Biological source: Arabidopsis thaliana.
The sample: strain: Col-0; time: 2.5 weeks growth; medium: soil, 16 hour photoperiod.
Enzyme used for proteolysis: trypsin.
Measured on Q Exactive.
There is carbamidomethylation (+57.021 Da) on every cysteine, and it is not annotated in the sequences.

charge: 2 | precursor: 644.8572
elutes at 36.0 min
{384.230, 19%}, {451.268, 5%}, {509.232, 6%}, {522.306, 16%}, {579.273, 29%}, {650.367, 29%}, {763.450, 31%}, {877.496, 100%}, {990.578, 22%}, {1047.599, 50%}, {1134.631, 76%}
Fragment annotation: y7 (877.496); y10 (1134.631); y9 (1047.599); y6 (763.450); y5 (650.367); y8 (990.578); y4 (522.306); y3 (451.268)
Best match: GPSGINLQAIYR (high)
Modifications: none | Molecular formula: C57H93N17O17 | Monoisotopic mass: 1287.6935 Da | Precursor mass error: +4.9 ppm | Explained intensity: 86% | Bond coverage: 8 of 11 | Stretches of unproven order: G1-P2, I10-R12